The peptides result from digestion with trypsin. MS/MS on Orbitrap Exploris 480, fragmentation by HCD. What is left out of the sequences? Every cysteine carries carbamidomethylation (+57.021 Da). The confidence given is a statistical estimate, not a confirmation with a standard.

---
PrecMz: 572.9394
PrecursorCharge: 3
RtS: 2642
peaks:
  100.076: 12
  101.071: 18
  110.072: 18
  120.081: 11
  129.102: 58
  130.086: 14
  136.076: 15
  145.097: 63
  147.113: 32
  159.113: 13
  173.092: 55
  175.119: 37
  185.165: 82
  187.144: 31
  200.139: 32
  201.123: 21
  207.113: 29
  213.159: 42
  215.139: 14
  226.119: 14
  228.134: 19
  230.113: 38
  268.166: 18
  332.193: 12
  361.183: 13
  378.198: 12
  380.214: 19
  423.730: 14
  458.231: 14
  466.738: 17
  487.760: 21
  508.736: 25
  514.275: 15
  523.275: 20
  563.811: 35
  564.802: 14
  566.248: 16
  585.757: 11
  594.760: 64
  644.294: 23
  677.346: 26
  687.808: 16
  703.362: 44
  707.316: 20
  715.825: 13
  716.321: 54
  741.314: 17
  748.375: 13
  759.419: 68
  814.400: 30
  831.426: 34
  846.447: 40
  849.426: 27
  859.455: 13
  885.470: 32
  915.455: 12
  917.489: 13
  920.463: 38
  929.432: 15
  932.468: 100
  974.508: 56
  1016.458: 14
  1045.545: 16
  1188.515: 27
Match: ATIGSVGN[+0.9840]SDHGLESSGK (prob. 99%)
Chemical formula: C69H113N21O30; Calculated mass: 1715.7962 Da; Error: +0.1 ppm; Share of listed intensity explained: 35%; Bond coverage: 12 of 17
Ions assigned: 110.072 = imm(H), 129.102 = y1-H2O, 130.086 = y1-NH3, 145.097 = a2, 147.113 = y1, 173.092 = b2, 268.166 = b3-H2O, 378.198 = y4, 508.736 = y10++, 566.248 = y11++, 585.757 = y12-H2O++, 594.760 = y12++, 644.294 = y13++, 677.346 = y7, 687.808 = y14++, 707.316 = y15-H2O++, 716.321 = y15++, 814.400 = y8, 929.432 = y9, 1016.458 = y10, 1188.515 = y12